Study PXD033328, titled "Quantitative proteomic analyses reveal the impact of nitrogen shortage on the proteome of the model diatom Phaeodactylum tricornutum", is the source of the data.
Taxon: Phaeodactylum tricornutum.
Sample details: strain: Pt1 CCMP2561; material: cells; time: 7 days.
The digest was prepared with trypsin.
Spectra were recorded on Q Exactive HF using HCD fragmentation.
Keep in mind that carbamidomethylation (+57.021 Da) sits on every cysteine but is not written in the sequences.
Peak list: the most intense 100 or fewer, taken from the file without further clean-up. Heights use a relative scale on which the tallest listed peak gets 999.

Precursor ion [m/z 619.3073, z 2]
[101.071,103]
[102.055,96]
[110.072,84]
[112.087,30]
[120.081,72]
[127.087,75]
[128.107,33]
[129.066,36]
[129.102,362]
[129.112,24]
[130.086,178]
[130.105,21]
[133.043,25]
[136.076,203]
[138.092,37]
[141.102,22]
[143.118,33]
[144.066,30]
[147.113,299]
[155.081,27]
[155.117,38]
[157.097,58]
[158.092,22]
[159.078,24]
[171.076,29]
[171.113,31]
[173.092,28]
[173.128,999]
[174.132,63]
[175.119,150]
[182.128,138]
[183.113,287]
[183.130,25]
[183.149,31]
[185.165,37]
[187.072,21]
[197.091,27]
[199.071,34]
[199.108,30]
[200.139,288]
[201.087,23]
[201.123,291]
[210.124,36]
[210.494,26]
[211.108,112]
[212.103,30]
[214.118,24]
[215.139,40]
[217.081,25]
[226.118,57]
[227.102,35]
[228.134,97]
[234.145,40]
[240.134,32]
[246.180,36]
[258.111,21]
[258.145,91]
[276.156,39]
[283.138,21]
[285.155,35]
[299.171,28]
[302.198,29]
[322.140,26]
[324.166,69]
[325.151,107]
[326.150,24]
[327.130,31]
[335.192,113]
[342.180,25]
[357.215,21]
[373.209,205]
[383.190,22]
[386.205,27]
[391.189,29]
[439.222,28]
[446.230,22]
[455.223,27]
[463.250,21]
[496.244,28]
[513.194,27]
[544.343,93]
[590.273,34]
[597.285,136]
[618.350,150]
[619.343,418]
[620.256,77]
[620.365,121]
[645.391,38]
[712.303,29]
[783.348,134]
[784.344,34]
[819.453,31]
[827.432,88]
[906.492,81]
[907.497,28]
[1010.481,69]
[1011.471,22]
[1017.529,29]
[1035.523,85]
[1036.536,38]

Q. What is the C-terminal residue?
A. K, that is, lysine.

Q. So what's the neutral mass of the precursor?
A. M = (m/z − 1.00728) × 2 = 1236.600 Da.

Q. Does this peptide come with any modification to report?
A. The answer is no.

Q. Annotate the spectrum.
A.
147.113 → y1 +K
276.156 → y2 +E
439.222 → y3 +Y
496.244 → y4 +G
597.285 → y5 +T
712.303 → y6 +D
783.348 → y7 +A
1010.481 → y9 +NI
228.134 → b2 +QV
342.180 → b3 +N
129.102 → y1-H2O
130.086 → y1-NH3
258.145 → y2-H2O
210.124 → b2-H2O
211.108 → b2-NH3
324.166 → b3-H2O
325.151 → b3-NH3
101.071 → a1
200.139 → a2
299.171 → int(NIA)
322.140 → int(TGY)
102.055 → Imm-E
136.076 → Imm-Y
130.105 → y1-H2O isotope
784.344 → y7 isotope

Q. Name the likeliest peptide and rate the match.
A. QVNIADTGYEK
Posterior probability: 99%
Likely also present: SIESSSTGLQVK/2 at m/z 618.33, with b2 201.123, y2 246.180, y5 544.343, y6 645.391, y8 819.453, y9 906.492